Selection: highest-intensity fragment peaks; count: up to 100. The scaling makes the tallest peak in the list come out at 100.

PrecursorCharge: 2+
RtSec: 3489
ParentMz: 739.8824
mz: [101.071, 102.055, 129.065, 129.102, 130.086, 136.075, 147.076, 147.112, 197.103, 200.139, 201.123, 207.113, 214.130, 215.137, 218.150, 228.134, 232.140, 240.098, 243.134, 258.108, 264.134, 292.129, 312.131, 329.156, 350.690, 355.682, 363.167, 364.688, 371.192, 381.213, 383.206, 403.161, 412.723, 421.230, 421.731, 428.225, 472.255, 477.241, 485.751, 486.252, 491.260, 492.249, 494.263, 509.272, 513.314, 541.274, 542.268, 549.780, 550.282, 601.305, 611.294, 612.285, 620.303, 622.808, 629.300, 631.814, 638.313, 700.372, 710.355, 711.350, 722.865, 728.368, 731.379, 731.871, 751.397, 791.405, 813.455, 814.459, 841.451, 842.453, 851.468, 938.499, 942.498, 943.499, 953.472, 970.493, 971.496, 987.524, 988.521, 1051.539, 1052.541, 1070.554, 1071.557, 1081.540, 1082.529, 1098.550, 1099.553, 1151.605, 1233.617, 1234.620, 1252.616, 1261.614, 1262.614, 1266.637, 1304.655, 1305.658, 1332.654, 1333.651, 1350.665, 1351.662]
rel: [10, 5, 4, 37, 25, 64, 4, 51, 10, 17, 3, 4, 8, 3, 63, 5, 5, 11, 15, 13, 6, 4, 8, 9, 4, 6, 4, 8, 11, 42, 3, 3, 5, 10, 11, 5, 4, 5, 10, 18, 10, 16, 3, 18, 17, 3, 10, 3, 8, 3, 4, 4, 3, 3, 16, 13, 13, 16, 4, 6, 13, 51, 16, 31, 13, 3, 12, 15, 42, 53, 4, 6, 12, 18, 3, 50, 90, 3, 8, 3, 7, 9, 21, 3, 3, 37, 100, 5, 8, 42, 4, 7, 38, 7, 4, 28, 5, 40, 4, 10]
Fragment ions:
101.071: immonium Q
102.055: immonium E
129.102: y(1)-H2O
130.086: y(1)-NH3
136.075: immonium Y
147.112: y(1)
197.103: b(2)-NH3
200.139: y(2)-H2O
201.123: y(2)-NH3
214.130: b(2)
215.137: internal LE-CO
218.150: y(2)
240.098: internal EQ-H2O
243.134: internal LE
258.108: internal EQ
264.134: internal QY-CO
292.129: internal QY
312.131: b(3)-NH3
329.156: b(3)
355.682: b(7)-H2O++
363.167: internal QYA
364.688: b(7)++
371.192: internal LEQ
381.213: y(3)
421.230: b(8)++
428.225: b(4)
477.241: b(9)-NH3++
485.751: b(9)++
491.260: y(4)-H2O
492.249: y(4)-NH3
509.272: y(4)
542.268: b(5)
549.780: b(10)++
601.305: a(6)
611.294: b(6)-H2O
620.303: y(5)-H2O
629.300: b(6)
638.313: y(5)
700.372: a(7)
710.355: b(7)-H2O
728.368: b(7)
751.397: y(6)
813.455: a(8)
841.451: b(8)
942.498: a(9)
953.472: b(9)-NH3
970.493: b(9)
1051.539: y(9)
1070.554: a(10)
1098.550: b(10)
1233.617: a(11)
1261.614: b(11)
1304.655: a(12)
1332.654: b(12)
First choice: GRDVNSVLEQYAK (99%)
PTMs: none
Chemical formula: C63H103N19O22
Precursor mass error: -1.5 ppm
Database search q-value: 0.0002
Precursor neutral mass: 1477.750 Da
Stretches of unproven order: G1-R2

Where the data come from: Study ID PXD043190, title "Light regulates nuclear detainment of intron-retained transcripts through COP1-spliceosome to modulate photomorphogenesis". The biological material was derived from Arabidopsis thaliana. Sample conditions: genotype: DCS3 overexpression (HA tag); treatment: immunoprecipitation bait DCS3 (HA tag). Proteins were cut into peptides with trypsin. Acquisition: HCD on Orbitrap Fusion.